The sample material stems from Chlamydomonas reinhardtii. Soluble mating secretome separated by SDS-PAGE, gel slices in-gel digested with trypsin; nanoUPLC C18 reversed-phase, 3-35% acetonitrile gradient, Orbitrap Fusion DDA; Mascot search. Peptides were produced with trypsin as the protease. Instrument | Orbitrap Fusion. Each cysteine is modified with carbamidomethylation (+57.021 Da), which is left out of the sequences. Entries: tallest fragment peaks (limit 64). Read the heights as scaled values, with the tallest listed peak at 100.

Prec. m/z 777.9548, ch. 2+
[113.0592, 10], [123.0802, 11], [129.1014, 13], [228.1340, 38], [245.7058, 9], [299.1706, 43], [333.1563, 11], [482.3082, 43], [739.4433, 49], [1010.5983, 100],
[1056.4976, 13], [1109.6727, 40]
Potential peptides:
- LNAFVGTIGSIPPLR, probability 90%
Formula: C72H119N19O19
Monoisotopic mass: 1553.8930 Da
Precursor error: +1.3 ppm
Matched intensity: 85%
Species: Chlamydomonas reinhardtii
Precursor neutral mass: 1553.895 Da
Residues whose order the peaks leave open: L1-N2, G6-I8, G9-I11, P12-R15
Assigned peaks:
[113.0592, 10] = unassigned, [123.0802, 11] = unassigned, [129.1014, 13] = unassigned, [228.1340, 38] = b2, [245.7058, 9] = unassigned, [299.1706, 43] = b3, [333.1563, 11] = internal NAF, [482.3082, 43] = y4, [739.4433, 49] = y7, [1010.5983, 100] = y10,
[1056.4976, 13] = unassigned, [1109.6727, 40] = y11